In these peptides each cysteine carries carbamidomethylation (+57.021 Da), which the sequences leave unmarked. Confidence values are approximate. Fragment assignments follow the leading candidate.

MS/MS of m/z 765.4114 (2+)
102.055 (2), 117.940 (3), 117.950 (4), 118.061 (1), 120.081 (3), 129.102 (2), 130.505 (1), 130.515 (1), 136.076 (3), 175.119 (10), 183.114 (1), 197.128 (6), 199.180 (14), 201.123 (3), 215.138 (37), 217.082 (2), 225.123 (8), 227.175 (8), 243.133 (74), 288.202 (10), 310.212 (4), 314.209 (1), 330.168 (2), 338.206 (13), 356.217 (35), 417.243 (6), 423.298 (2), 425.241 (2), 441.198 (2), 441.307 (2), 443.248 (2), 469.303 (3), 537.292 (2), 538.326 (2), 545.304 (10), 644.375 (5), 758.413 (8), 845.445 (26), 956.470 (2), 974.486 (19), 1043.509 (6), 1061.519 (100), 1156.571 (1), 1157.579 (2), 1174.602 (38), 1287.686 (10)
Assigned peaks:
| m/z | ion |
|---|---|
| 175.119 | y1 +R |
| 288.202 | y2 +I |
| 417.243 | y3 +E |
| 545.304 | y4 +Q |
| 644.375 | y5 +V |
| 758.413 | y6 +N |
| 845.445 | y7 +S |
| 974.486 | y8 +E |
| 1061.519 | y9 +S |
| 1174.602 | y10 +I |
| 1287.686 | y11 +L |
| 243.133 | b2 +EL |
| 356.217 | b3 +L |
| 469.303 | b4 +I |
| 956.470 | y8-H2O |
| 1043.509 | y9-H2O |
| 1157.579 | y10-NH3 |
| 225.123 | b2-H2O |
| 338.206 | b3-H2O |
| 538.326 | b5-H2O |
| 102.055 | a1 |
| 215.138 | a2 |
| 441.307 | a4 |
| 183.114 | internal IS-H2O |
| 199.180 | internal LL-CO |
| 201.123 | internal IS |
| 217.082 | internal SE |
| 227.175 | internal LL |
| 314.209 | internal LIS |
| 330.168 | internal ISE |
| 443.248 | internal LISE |
Possible sequences:
#1 ELLISESNVQEIR | 99%
Mods: none | Formula: C65H112N18O24 | Calculated mass: 1528.8097 Da | Precursor error: -0.9 ppm | Explained intensity: 92% | Cleavages seen: 11 of 12 | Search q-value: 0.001 | Source protein: Protein phosphatase 2A catalytic subunit B (pho2B, Q54RD6) | Species: Dictyostelium discoideum

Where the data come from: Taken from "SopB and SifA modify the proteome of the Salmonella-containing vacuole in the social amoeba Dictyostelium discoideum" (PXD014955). Organisms in this study: Dictyostelium discoideum and Salmonella enterica subsp. enterica serovar Typhimurium str. 14028S. Recorded for this sample: fraction: gel slice 7. Digested with trypsin. Instrument = Q Exactive; fragmentation = HCD.